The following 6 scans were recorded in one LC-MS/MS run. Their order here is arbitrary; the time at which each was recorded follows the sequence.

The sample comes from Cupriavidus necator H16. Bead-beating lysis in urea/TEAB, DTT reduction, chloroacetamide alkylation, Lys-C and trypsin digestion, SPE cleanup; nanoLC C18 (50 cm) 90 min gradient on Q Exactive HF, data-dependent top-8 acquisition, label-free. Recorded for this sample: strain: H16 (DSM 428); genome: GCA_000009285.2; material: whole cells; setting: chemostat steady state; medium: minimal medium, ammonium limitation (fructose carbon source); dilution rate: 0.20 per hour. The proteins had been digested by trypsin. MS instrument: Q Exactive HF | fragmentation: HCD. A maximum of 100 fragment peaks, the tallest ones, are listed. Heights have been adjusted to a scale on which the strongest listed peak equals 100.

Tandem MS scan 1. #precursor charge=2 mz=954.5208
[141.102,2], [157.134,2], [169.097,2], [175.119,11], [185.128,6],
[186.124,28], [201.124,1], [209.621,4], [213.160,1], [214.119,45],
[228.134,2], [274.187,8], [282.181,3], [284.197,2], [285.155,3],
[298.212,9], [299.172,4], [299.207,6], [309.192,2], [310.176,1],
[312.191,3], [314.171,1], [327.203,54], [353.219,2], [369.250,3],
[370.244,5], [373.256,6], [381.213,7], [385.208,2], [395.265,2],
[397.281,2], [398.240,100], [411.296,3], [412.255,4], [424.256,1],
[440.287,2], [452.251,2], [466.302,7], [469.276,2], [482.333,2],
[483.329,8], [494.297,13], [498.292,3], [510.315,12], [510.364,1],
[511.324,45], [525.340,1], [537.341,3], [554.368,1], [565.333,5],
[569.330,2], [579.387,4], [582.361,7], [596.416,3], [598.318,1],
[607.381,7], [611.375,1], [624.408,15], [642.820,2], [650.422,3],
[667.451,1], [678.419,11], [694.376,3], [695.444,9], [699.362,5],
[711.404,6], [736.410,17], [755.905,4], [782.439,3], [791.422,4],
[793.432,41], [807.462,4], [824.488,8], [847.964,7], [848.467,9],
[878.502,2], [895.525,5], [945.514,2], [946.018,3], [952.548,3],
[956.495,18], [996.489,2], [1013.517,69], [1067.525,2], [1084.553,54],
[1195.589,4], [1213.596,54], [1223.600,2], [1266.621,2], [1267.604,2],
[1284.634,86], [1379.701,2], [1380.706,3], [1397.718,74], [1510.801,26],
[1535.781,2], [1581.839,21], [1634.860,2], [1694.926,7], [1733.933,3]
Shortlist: {"NVLAILAEAGYGPEHVVR": "99%"}
Peak annotations: 157.134: internal LA-CO, 175.119: y1, 185.128: internal LA, 186.124: a2, 213.160: internal VL, 214.119: b2, 274.187: y2, 284.197: internal VLA, 298.212: internal LAI, 299.207: a3, 309.192: b3-H2O, 310.176: b3-NH3, 314.171: internal LAE, 327.203: b3, 369.250: internal AILA, 370.244: a4, 373.256: y3, 381.213: b4-NH3, 385.208: internal LAEA, 397.281: internal VLAI, 398.240: b4, 411.296: internal LAIL, 483.329: a5, 494.297: b5-NH3, 510.315: y4, 511.324: b5, 596.416: a6, 607.381: b6-NH3, 624.408: b6, 642.820: y12^2, 667.451: a7, 678.419: b7-NH3, 695.444: b7, 699.362: y13^2, 736.410: y6, 755.905: y14^2, 791.422: y15^2, 793.432: y7, 807.462: b8-NH3, 824.488: b8, 847.964: y16^2, 848.467: y16^2 iso1, 878.502: b9-NH3, 895.525: b9, 945.514: prec-H2O^2, 946.018: prec-H2O^2 iso1, 952.548: b10, 956.495: y8, 996.489: y9-NH3, 1013.517: y9, 1067.525: y10-NH3, 1084.553: y10, 1195.589: y11-H2O, 1213.596: y11, 1266.621: y12-H2O, 1267.604: y12-NH3, 1284.634: y12, 1379.701: y13-H2O, 1380.706: b14-H2O, 1397.718: y13, 1510.801: y14, 1535.781: b15, 1581.839: y15, 1634.860: b16, 1694.926: y16, 1733.933: b17
Elution time: 53.9 minutes

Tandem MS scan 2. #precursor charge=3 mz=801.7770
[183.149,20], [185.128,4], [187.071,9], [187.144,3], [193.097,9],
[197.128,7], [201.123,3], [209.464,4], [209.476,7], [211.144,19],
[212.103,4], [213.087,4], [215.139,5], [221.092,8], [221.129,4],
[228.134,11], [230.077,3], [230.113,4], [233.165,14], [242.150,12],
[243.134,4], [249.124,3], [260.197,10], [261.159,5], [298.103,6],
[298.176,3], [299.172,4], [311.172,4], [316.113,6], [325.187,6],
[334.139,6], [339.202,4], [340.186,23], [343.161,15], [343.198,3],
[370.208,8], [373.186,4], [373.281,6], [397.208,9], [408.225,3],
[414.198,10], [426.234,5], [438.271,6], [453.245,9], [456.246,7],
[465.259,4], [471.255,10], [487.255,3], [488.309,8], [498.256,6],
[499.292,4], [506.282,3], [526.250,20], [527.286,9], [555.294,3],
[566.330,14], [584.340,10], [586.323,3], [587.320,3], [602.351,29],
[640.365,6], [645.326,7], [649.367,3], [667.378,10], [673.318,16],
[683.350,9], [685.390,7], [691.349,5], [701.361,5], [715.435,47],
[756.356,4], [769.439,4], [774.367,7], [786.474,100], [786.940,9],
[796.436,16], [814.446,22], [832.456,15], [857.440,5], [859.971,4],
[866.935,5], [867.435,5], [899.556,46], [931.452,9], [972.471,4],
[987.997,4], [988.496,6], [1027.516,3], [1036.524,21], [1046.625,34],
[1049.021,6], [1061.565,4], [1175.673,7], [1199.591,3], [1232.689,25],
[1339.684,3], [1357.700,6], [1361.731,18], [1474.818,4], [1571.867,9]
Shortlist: {"AAVQTITFPLEGEFIALNDLLK": "99%"}
Peak annotations: 183.149: internal PL-CO, 185.128: internal IA, 187.071: internal EG, 187.144: y3^2, 197.128: internal TI-H2O, 211.144: internal PL, 212.103: internal QT-H2O, 215.139: internal TI, 221.129: internal TF-CO, 228.134: internal VQ, 230.077: internal ND, 230.113: internal QT, 233.165: internal FI-CO, 242.150: b3, 243.134: internal LE, 249.124: internal TF, 260.197: y2, 261.159: internal FI, 298.103: internal EGE-H2O, 299.172: internal AVQ, 316.113: internal EGE, 325.187: internal QTI-H2O, 334.139: internal GEF, 340.186: internal PLE, 343.161: internal LND, 343.198: internal QTI, 370.208: b4, 373.281: y3, 397.208: internal PLEG, 414.198: internal ALND, 453.245: b5-H2O, 456.246: internal LNDL, 471.255: b5, 487.255: internal FPLE, 488.309: y4, 526.250: internal PLEGE, 566.330: b6-H2O, 584.340: b6, 602.351: y5, 667.378: b7-H2O, 673.318: internal PLEGEF, 685.390: b7, 715.435: y6, 769.439: y7-NH3, 786.474: y7, 814.446: b8-H2O, 832.456: b8, 859.971: y15^2, 899.556: y8, 1046.625: y9, 1175.673: y10, 1232.689: y11, 1339.684: b13-H2O, 1357.700: b13, 1361.731: y12, 1474.818: y13, 1571.867: y14
Elution time: 79.6 minutes

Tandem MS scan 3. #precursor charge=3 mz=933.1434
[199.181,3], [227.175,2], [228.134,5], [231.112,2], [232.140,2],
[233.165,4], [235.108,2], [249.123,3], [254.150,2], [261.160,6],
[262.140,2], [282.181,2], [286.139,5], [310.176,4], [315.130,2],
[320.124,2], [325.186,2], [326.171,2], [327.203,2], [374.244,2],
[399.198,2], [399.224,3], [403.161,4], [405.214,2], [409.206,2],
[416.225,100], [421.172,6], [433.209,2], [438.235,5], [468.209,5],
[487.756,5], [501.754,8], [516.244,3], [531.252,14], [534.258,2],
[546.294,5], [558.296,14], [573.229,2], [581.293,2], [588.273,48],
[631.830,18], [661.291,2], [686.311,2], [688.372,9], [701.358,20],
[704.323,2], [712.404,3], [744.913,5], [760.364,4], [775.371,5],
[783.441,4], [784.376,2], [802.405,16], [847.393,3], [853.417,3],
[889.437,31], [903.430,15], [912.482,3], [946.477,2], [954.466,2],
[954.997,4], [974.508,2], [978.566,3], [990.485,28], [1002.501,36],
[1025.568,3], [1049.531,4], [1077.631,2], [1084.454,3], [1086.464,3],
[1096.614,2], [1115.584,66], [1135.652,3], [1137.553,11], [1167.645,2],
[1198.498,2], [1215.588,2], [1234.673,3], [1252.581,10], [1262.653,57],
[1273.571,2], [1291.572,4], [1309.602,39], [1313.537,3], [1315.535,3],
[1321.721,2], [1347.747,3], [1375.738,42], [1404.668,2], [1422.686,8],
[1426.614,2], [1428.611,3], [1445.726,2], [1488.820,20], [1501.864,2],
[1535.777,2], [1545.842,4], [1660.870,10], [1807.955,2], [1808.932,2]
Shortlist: {"[-17.0265]-QLQDLGHQVIFLIGDFTSTIGDPSGR": "99%"}
Peak annotations: 199.181: internal LI-CO, 227.175: internal LI, 228.134: internal QV, 231.112: internal FT-H2O, 232.140: y2, 233.165: internal IF-CO, 249.123: internal FT, 261.160: internal IF, 286.139: internal DLG, 320.124: internal GDF, 325.186: a3, 374.244: internal IFL, 399.198: y4-NH3, 399.224: internal LIGD, 416.225: y4, 421.172: internal GDFT, 433.209: internal IGDF, 468.209: b4, 501.754: b9^2, 531.252: y5, 558.296: b10^2, 581.293: b5, 588.273: y6, 631.830: b11^2, 688.372: b12^2, 701.358: y7, 744.913: b13^2, 775.371: b7, 802.405: y8, 889.437: y9, 903.430: b8, 946.477: b17-NH3^2, 954.997: b17^2, 974.508: a9, 990.485: y10, 1002.501: b9, 1115.584: b10, 1137.553: y11, 1252.581: y12, 1262.653: b11, 1309.602: y13, 1347.747: a12, 1375.738: b12, 1404.668: y14-H2O, 1422.686: y14, 1488.820: b13, 1535.777: y15, 1545.842: b14, 1660.870: b15
Elution time: 87.8 minutes

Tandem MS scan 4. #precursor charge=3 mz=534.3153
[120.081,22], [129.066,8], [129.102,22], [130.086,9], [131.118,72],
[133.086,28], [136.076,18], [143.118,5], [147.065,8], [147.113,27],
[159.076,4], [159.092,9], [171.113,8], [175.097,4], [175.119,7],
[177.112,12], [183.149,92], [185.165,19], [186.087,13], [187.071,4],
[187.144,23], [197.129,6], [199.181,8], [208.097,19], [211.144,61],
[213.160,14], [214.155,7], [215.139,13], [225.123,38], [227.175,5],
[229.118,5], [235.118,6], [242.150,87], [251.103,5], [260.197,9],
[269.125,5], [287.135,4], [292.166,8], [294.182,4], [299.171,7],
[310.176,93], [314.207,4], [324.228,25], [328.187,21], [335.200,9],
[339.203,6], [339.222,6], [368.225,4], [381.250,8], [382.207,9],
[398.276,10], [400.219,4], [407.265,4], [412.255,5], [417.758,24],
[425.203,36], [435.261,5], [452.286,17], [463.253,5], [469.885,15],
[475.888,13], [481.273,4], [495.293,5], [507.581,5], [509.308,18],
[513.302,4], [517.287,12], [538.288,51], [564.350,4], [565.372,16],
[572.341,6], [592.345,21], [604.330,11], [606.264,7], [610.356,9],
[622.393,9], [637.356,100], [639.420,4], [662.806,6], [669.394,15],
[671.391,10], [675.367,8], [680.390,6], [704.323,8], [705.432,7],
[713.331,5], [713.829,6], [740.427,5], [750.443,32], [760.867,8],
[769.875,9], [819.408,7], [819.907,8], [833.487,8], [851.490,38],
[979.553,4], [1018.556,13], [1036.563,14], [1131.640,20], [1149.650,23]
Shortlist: {"LQPILGQTIVIDYK": "99%"}
Peak annotations: 129.102: y1-H2O, 130.086: y1-NH3, 136.076: imm(Y), 143.118: internal LG-CO, 147.113: y1, 171.113: internal LG, 183.149: internal PI-CO, 185.165: internal IV-CO, 186.087: internal GQ, 187.144: internal TI-CO, 197.129: internal TI-H2O, 199.181: internal IL-CO, 211.144: internal PI, 213.160: internal IV, 214.155: a2, 215.139: internal TI, 225.123: b2-NH3, 227.175: internal IL, 229.118: internal ID, 242.150: b2, 269.125: internal GQT-H2O, 287.135: internal GQT, 292.166: y2-H2O, 299.171: internal LGQ, 310.176: y2, 314.207: internal TIV, 324.228: internal PIL, 328.187: internal VID, 339.203: b3, 381.250: internal PILG, 400.219: internal LGQT, 412.255: internal ILGQ, 425.203: y3, 435.261: b4-NH3, 452.286: b4, 481.273: y8-H2O^2, 509.308: internal PILGQ, 538.288: y4, 565.372: b5, 610.356: internal PILGQT, 622.393: b6, 637.356: y5, 671.391: y12-H2O^2, 833.487: b8-H2O, 979.553: y8, 1018.556: y9-H2O, 1036.563: y9, 1131.640: y10-H2O, 1149.650: y10
Elution time: 53.5 minutes

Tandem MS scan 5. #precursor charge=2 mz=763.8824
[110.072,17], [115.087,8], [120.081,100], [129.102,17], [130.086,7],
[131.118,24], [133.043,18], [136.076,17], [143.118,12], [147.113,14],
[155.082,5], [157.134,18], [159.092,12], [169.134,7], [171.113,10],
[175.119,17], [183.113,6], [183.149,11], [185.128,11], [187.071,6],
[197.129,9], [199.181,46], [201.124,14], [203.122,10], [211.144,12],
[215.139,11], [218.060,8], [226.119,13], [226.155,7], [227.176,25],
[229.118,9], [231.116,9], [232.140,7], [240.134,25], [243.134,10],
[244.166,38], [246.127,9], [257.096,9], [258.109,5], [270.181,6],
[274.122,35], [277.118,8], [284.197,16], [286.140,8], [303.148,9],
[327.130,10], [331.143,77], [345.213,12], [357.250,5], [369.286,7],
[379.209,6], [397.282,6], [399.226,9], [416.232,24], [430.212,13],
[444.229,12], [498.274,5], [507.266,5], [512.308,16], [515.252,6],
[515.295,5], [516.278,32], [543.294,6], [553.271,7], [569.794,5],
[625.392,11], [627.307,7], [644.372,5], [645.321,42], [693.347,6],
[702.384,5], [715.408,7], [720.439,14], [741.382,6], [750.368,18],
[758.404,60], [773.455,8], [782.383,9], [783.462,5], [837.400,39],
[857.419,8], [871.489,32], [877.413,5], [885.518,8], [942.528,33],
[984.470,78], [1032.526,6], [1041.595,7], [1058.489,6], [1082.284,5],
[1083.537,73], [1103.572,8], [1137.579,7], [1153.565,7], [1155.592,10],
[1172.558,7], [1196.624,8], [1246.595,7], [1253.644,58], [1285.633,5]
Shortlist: {"LC[+57.0215]GIVFSGWQFGR": "99%"}
Peak annotations: 120.081: imm(F), 133.043: imm(C(cam)), 159.092: imm(W), 175.119: y1, 232.140: y2, 246.127: a2, 270.181: internal GIV, 274.122: b2, 303.148: a3, 331.143: b3, 379.209: y3, 416.232: a4, 430.212: internal C[+57.0215]GIV, 444.229: b4, 507.266: y4, 543.294: b5, 693.347: y5, 750.368: y6, 837.400: y7, 984.470: y8, 1083.537: y9, 1196.624: y10, 1253.644: y11
Elution time: 58.9 minutes

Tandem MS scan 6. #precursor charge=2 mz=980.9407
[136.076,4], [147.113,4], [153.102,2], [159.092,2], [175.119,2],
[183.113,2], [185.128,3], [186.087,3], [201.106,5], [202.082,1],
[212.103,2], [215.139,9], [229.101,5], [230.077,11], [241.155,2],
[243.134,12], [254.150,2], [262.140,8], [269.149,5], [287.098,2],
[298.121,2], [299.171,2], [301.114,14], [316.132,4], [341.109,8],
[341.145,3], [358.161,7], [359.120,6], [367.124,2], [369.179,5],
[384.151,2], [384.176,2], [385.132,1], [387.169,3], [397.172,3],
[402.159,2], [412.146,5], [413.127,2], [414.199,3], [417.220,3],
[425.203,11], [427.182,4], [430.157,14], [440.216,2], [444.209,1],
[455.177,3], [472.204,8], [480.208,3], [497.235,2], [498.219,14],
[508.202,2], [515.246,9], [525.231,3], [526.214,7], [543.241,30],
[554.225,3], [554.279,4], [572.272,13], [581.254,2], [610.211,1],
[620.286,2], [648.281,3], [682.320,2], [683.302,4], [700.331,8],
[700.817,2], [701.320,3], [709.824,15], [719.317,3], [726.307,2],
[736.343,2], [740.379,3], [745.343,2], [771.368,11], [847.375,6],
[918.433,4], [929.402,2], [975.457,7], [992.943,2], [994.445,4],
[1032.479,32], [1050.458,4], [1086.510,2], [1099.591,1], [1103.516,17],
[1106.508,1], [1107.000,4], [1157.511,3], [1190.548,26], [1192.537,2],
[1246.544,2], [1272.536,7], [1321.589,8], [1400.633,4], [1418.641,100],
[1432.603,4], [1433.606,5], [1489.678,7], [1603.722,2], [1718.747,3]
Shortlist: {"LEDNAPMSAGGFAQFYDK": "99%"}
Peak annotations: 136.076: imm(Y), 147.113: y1, 186.087: internal NA, 201.106: internal PM-CO, 202.082: internal DN-CO, 215.139: a2, 229.101: internal PM, 230.077: internal DN, 243.134: b2, 262.140: y2, 298.121: internal PMS-H2O, 301.114: internal DNA, 316.132: internal PMS, 341.109: internal EDN-H2O, 358.161: b3, 359.120: internal EDN, 387.169: internal APMS, 425.203: y3, 430.157: internal EDNA, 444.209: a4, 455.177: b4-NH3, 472.204: b4, 515.246: a5, 525.231: b5-H2O, 526.214: b5-NH3, 543.241: b5, 554.225: internal QFYD, 572.272: y4, 682.320: y5-H2O, 683.302: y5-NH3, 700.331: y5, 700.817: y13-H2O^2, 709.824: y13^2, 736.343: y14-H2O^2, 745.343: y14^2, 771.368: y6, 918.433: y7, 929.402: b9, 975.457: y8, 1032.479: y9, 1103.516: y10, 1190.548: y11, 1321.589: y12, 1400.633: y13-H2O, 1418.641: y13, 1489.678: y14, 1603.722: y15, 1718.747: y16
Elution time: 48.9 minutes